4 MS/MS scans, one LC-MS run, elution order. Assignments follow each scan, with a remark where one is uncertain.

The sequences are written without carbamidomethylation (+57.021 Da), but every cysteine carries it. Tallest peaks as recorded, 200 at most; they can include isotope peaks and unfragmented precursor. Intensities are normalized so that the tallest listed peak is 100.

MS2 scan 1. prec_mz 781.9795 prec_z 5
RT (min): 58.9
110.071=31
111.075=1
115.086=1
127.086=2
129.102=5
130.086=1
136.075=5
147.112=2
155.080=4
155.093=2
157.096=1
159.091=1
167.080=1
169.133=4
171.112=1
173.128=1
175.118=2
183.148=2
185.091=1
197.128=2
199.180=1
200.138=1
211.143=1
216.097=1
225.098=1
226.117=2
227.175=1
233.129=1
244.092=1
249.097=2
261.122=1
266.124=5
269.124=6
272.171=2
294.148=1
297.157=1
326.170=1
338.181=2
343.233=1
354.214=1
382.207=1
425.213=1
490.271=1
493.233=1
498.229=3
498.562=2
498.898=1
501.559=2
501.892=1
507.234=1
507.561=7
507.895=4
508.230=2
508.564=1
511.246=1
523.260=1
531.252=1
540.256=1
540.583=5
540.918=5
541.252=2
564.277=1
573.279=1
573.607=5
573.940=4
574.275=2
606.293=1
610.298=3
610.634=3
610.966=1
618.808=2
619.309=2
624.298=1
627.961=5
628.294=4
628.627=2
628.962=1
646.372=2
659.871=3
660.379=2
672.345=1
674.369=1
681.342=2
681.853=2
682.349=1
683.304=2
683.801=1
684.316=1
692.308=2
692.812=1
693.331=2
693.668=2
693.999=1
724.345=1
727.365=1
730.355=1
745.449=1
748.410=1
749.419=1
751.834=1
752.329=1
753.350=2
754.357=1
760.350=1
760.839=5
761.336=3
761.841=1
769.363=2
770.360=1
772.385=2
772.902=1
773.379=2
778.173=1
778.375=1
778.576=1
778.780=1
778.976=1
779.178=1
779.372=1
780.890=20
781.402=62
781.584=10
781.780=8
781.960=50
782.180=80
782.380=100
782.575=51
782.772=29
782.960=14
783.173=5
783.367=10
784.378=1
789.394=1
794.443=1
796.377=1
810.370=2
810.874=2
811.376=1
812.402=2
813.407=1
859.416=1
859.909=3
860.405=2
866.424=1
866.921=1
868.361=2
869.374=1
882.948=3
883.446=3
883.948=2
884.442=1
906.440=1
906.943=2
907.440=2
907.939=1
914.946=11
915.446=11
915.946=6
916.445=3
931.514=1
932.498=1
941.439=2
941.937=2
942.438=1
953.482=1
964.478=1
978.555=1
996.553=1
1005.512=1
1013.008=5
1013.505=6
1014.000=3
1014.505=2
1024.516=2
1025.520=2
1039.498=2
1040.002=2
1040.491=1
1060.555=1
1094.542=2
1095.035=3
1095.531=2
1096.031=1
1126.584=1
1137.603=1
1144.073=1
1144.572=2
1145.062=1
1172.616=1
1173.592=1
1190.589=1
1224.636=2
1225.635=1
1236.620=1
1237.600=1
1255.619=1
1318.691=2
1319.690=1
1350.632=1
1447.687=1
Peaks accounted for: Imm-H at 110.071, Imm-H 13C at 111.075, internal PG-CO at 127.086, y(1)-H2O at 129.102, y(1)-NH3 at 130.086, Imm-Y at 136.075, y(1) at 147.112, internal PG at 155.080, Imm-W at 159.091, internal PV-CO at 169.133, internal PV at 197.128, internal SH at 225.098, internal YP-CO at 233.129, b(2)-NH3 at 249.097, internal YP at 261.122, b(2) at 266.124, internal PGN at 269.124, y(2) at 294.148, internal PGNL at 382.207, y(4) at 490.271, b(14)³⁺ at 507.561, b(14)³⁺ 13C at 507.895, b(14)³⁺ 13C2 at 508.230, b(14)³⁺ 13C3 at 508.564, internal PGNLE at 511.246, b(5) at 523.260, b(15)³⁺ at 540.583, b(15)³⁺ 13C at 540.918, b(15)³⁺ 13C2 at 541.252, b(16)³⁺ at 573.607, b(16)³⁺ 13C at 573.940, b(16)³⁺ 13C2 at 574.275, b(6)-H2O at 606.293, y(15)³⁺ at 610.298, y(15)³⁺ 13C at 610.634, y(15)³⁺ 13C2 at 610.966, b(17)³⁺ at 627.961, b(17)³⁺ 13C at 628.294, b(17)³⁺ 13C2 at 628.627, b(17)³⁺ 13C3 at 628.962, y(5) at 646.372, b(13)-H2O²⁺ at 683.304, b(13)-H2O²⁺ 13C at 683.801, b(13)²⁺ at 692.308, b(13)²⁺ 13C at 692.812, b(19)³⁺ at 693.331, b(19)³⁺ 13C at 693.668, b(19)³⁺ 13C2 at 693.999, y(11)²⁺ at 724.345, b(14)-H2O²⁺ at 751.834, b(14)-NH3²⁺ at 752.329, b(7) at 753.350, b(7) 13C at 754.357, b(14)²⁺ at 760.839, b(14)²⁺ 13C at 761.336, b(14)²⁺ 13C2 at 761.841, precursor-H2O⁵⁺ at 778.375, precursor-NH3⁵⁺ at 778.576, precursor-NH3⁵⁺ 13C at 778.780, precursor-NH3⁵⁺ 13C2 at 778.976, precursor-NH3⁵⁺ 13C3 at 779.178, b(15)²⁺ at 810.370, b(15)²⁺ 13C at 810.874, b(15)²⁺ 13C2 at 811.376, b(16)²⁺ at 859.909, b(16)²⁺ 13C at 860.405, y(14)²⁺ at 866.424, y(14)²⁺ 13C at 866.921, y(15)-CH4SO²⁺ at 882.948, y(15)-CH4SO²⁺ 13C at 883.446, y(15)-CH4SO²⁺ 13C2 at 883.948, y(15)²⁺ at 914.946, y(15)²⁺ 13C at 915.446, y(15)²⁺ 13C2 at 915.946, y(15)²⁺ 13C3 at 916.445, y(7) at 931.514, b(17)²⁺ at 941.439, b(17)²⁺ 13C at 941.937, b(17)²⁺ 13C2 at 942.438, y(16)²⁺ at 964.478, y(17)²⁺ at 1013.008, y(17)²⁺ 13C at 1013.505, y(17)²⁺ 13C2 at 1014.000, y(17)²⁺ 13C3 at 1014.505, b(19)²⁺ at 1039.498, b(19)²⁺ 13C at 1040.002, y(8) at 1060.555, y(18)²⁺ at 1094.542, y(18)²⁺ 13C at 1095.035, y(18)²⁺ 13C2 at 1095.531, y(18)²⁺ 13C3 at 1096.031, y(19)²⁺ at 1144.073, y(19)²⁺ 13C at 1144.572, b(25)-NH3²⁺ at 1350.632, y(11) at 1447.687
ID: HQGTVTEDKN[Deamidated]NASHVVYPVPGNLEEEEWVRPVM[Oxidation]K
How sure: weak, 45%
Alternative assignments: HQGTVTEDKNN[Deamidated]ASHVVYPVPGNLEEEEWVRPVM[Oxidation]K (weak, 40%)
Positional isomers that this scan does not fully resolve.
From protein: SWI/SNF complex subunit SMARCC2 (SMARCC2, Q8TAQ2)
Position in protein: 163-196

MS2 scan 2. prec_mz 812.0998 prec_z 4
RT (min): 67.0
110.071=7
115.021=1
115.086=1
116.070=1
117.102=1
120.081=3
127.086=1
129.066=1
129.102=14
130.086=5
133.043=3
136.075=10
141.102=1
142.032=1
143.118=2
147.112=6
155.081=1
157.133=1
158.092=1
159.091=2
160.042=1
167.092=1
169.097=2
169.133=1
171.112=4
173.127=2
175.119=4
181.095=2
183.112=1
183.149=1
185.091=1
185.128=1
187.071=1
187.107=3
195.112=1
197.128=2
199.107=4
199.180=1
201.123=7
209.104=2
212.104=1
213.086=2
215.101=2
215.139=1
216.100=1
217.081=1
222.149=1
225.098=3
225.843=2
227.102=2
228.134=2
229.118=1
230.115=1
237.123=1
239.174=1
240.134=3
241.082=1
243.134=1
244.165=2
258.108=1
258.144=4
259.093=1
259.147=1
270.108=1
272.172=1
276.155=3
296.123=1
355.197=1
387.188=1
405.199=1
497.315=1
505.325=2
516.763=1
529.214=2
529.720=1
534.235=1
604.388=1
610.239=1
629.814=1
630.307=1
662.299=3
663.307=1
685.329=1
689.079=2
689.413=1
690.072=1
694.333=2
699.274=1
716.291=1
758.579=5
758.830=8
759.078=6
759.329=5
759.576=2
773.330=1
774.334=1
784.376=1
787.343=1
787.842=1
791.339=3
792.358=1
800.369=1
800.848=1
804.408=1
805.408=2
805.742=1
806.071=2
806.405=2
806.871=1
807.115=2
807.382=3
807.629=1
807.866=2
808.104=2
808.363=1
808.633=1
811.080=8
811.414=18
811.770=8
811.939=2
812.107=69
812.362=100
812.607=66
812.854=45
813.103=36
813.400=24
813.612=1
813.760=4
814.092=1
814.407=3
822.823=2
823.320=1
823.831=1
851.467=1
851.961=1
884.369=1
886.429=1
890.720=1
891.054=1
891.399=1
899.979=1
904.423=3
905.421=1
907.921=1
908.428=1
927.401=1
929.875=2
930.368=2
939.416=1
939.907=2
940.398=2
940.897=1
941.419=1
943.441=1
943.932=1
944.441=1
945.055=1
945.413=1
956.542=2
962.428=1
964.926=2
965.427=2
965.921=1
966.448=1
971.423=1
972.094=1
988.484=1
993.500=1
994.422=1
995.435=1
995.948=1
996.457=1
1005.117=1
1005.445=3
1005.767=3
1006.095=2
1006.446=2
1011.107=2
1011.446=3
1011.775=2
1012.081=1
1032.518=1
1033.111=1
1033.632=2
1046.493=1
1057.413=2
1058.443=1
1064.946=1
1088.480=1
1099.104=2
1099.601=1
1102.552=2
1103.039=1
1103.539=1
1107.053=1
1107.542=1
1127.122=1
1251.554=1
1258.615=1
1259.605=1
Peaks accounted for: y(1)-H2O at 129.102, y(1)-NH3 at 130.086, Imm-C(cam) at 133.043, Imm-Y at 136.075, y(1) at 147.112, a(2) at 187.107, internal AGT-H2O at 212.104, b(2) at 215.101, internal AGT at 230.115, internal EGA at 258.108, y(2)-H2O at 258.144, y(2)-H2O 13C at 259.147, internal GPD at 270.108, y(2) at 276.155, internal PEK at 355.197, y(3)-H2O at 387.188, y(3) at 405.199, y(9)²⁺ at 516.763, y(4) at 534.235, y(11)²⁺ at 629.814, y(6) at 662.299, y(6) 13C at 663.307, y(12)-H2O²⁺ at 685.329, y(12)²⁺ at 694.333, y(28)⁴⁺ at 758.579, y(28)⁴⁺ 13C at 758.830, y(28)⁴⁺ 13C2 at 759.078, y(28)⁴⁺ 13C3 at 759.329, y(7)-H2O at 773.330, y(7) at 791.339, y(14)²⁺ at 800.369, precursor⁴⁺ at 812.107, precursor⁴⁺ 13C at 812.362, precursor⁴⁺ 13C2 at 812.607, precursor⁴⁺ 13C3 at 812.854, y(25)³⁺ at 890.720, y(25)³⁺ 13C at 891.054, y(8) at 904.423, y(8) 13C at 905.421, y(17)²⁺ at 907.921, y(17)²⁺ 13C at 908.428, y(18)²⁺ at 943.441, y(28)³⁺ at 1011.107, y(28)³⁺ 13C at 1011.446, y(28)³⁺ 13C2 at 1011.775, y(9) at 1032.518, y(11) at 1258.615
ID: VDPTYGLESSCIAGTGPDEPEKLEGAEEEK, carrying a calcium ion in place of two protons (+37.947 Da) at an undetermined site
How sure: weak, 40%

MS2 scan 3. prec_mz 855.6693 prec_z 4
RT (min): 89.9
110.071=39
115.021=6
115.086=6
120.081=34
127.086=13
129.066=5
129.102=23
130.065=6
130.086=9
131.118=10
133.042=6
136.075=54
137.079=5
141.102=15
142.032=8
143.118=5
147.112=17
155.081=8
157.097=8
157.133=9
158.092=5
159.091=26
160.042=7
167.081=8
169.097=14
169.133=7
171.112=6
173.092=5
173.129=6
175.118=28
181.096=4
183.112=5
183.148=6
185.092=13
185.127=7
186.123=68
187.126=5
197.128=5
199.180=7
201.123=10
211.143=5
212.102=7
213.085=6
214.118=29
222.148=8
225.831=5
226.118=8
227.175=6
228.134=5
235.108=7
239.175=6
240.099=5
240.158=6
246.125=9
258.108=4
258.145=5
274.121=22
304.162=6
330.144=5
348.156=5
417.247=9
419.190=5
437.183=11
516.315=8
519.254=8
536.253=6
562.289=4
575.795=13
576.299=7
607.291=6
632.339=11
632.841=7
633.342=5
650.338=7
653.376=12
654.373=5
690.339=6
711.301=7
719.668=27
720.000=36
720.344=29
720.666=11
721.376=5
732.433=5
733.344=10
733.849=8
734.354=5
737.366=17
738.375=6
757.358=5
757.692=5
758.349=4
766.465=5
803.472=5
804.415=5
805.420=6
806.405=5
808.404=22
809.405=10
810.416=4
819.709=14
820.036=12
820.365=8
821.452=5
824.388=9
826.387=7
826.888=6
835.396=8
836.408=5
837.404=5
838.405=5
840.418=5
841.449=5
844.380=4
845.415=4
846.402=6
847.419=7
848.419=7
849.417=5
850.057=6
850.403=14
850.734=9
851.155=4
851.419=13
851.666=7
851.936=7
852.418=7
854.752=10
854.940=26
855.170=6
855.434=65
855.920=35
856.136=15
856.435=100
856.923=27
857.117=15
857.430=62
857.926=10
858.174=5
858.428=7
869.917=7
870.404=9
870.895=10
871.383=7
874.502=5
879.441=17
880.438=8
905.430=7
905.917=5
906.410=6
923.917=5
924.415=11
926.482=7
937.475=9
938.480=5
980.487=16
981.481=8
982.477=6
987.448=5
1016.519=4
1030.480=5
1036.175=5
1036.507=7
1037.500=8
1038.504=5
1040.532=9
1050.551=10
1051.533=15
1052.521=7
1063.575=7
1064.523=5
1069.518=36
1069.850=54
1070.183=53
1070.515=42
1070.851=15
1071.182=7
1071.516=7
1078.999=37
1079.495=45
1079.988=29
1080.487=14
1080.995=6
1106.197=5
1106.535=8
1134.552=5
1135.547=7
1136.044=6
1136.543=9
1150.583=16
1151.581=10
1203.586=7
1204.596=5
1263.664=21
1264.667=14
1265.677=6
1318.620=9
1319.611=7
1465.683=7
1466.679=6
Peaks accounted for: Imm-H at 110.071, Imm-F at 120.081, Imm-C(cam) at 133.042, Imm-Y at 136.075, Imm-Y 13C at 137.079, internal PS-CO at 157.097, y(1)-NH3 at 158.092, Imm-W at 159.091, internal PS-H2O at 167.081, internal VT-CO at 173.129, y(1) at 175.118, internal VT-H2O at 183.112, internal IP-CO at 183.148, internal PS at 185.092, a(2) at 186.123, a(2) 13C at 187.126, internal II-CO at 199.180, internal VT at 201.123, internal IP at 211.143, b(2) at 214.118, internal II at 227.175, internal YA at 235.108, internal EQ-H2O at 240.099, internal CI-CO at 246.125, internal EQ at 258.108, internal CI at 274.121, y(2) at 304.162, internal PSY-H2O at 330.144, internal PSY at 348.156, y(3) at 417.247, internal PSYA at 419.190, y(4) at 516.315, b(9)²⁺ at 519.254, b(10)²⁺ at 575.795, b(10)²⁺ 13C at 576.299, b(11)²⁺ at 632.339, b(11)²⁺ 13C at 632.841, b(11)²⁺ 13C2 at 633.342, y(5) at 653.376, y(17)³⁺ at 719.668, y(17)³⁺ 13C at 720.000, y(11)²⁺ at 733.344, y(11)²⁺ 13C at 733.849, y(11)²⁺ 13C2 at 734.354, y(18)³⁺ at 757.358, y(18)³⁺ 13C at 757.692, y(6) at 766.465, y(12)²⁺ at 826.387, y(12)²⁺ 13C at 826.888, precursor-H2O⁴⁺ at 851.155, precursor-NH3⁴⁺ at 851.419, precursor-NH3⁴⁺ 13C at 851.666, y(13)²⁺ at 869.917, y(14)²⁺ at 905.430, b(8) at 924.415, y(7) at 926.482, y(16)²⁺ at 1030.480, b(9) at 1037.500, b(9) 13C at 1038.504, y(8) at 1040.532, b(18)²⁺ at 1051.533, y(26)³⁺ at 1069.518, y(26)³⁺ 13C at 1069.850, y(26)³⁺ 13C2 at 1070.183, y(26)³⁺ 13C3 at 1070.515, y(17)²⁺ at 1078.999, y(17)²⁺ 13C at 1079.495, y(17)²⁺ 13C2 at 1079.988, y(17)²⁺ 13C3 at 1080.487, y(18)²⁺ at 1135.547, y(18)²⁺ 13C at 1136.044, y(18)²⁺ 13C2 at 1136.543, b(10) at 1150.583, b(10) 13C at 1151.581, y(9) at 1203.586, y(9) 13C at 1204.596, b(11) at 1263.664, b(11) 13C at 1264.667, b(11) 13C2 at 1265.677, y(10) at 1318.620, y(11) at 1465.683, y(11) 13C at 1466.679
ID: NVTEQTNHIIIPSYASWFDYNCIHVIER
How sure: strong, 90%
PTMs: only the fixed ones
Bonds covered: 20 of 27
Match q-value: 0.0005
From protein: SWI/SNF complex subunit SMARCC1 (SMARCC1, Q92922)
Position in protein: 441-468

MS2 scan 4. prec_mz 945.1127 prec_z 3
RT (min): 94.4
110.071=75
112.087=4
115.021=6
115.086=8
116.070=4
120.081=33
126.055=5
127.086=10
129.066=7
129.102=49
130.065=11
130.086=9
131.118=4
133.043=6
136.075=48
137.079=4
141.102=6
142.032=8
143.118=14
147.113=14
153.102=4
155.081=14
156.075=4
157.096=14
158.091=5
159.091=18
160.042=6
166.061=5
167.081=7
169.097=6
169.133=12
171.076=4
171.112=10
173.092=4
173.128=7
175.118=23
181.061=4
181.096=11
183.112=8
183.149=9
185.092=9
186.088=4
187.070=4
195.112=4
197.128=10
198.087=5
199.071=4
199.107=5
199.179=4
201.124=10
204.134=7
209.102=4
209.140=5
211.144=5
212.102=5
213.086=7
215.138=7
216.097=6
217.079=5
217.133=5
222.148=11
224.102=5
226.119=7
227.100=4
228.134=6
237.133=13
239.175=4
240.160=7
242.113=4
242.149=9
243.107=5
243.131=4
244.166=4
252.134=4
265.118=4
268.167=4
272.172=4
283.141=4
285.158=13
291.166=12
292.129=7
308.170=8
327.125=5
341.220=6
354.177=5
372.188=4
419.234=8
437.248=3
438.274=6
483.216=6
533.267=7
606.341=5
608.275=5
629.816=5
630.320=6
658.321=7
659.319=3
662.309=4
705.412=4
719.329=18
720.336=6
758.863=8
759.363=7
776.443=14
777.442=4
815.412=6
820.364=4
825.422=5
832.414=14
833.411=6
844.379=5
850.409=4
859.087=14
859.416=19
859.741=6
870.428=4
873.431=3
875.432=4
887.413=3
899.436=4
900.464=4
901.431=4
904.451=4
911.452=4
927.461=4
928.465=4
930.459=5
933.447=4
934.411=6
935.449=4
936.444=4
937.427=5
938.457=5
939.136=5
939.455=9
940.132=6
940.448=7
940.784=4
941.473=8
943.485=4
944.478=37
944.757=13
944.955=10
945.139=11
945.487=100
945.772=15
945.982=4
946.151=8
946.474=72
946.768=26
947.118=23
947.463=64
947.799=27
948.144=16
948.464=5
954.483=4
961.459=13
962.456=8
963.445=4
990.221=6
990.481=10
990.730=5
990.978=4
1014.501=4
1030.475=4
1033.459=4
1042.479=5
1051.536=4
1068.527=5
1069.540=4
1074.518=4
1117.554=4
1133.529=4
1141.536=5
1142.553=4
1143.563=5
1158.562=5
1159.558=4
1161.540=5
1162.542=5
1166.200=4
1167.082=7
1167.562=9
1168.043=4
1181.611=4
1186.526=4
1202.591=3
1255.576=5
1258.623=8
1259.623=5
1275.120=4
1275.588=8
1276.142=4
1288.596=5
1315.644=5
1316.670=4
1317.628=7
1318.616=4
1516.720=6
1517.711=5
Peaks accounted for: a(1) at 129.102, y(1)-NH3 at 130.086, Imm-C(cam) at 133.043, y(1) at 147.113, b(1) at 157.096, y(4)-NH3²⁺ at 173.092, internal GAS-H2O at 198.087, y(2) at 204.134, internal GAS at 216.097, internal GPS-H2O at 224.102, internal GPS at 242.113, internal NGA at 243.107, b(2) at 285.158, y(3) at 291.166, b(3)-H2O at 354.177, b(3) at 372.188, b(4)-H2O at 483.216, y(6) at 533.267, y(13)²⁺ at 629.816, y(13)²⁺ 13C at 630.320, y(14)²⁺ at 658.321, y(7) at 662.309, y(8) at 719.329, y(8) 13C at 720.336, y(16)²⁺ at 758.863, y(16)²⁺ 13C at 759.363, y(17)²⁺ at 815.412, y(9) at 832.414, y(9) 13C at 833.411, b(7) at 844.379, y(10) at 961.459, y(10) 13C at 962.456, y(12)-H2O at 1143.563, y(13) at 1258.623, y(13) 13C at 1259.623, y(14) at 1315.644, y(16) at 1516.720, y(16) 13C at 1517.711
ID: [Carbamyl]-IQSETNQCSLISNGPSLELGENGASGK
How sure: strong, 85%
PTMs: carbamylation on the N-terminus
Bonds covered: 16 of 26
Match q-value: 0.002
From protein: AT-rich interactive domain-containing protein 2 (ARID2, Q68CP9)
Position in protein: 1312-1338

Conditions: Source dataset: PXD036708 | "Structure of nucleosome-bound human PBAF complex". The sample derives from Homo sapiens. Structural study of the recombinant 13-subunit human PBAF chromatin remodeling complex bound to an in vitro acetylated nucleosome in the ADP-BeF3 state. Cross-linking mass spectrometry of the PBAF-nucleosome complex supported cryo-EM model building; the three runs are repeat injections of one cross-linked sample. Experimental condition: strain: Expi293F; material: purified recombinant PBAF complex bound to acetylated nucleosome; treatment: DSS cross-linking with ADP-BeF3. The peptides come from proteins digested with trypsin. Acquired on Q Exactive with HCD.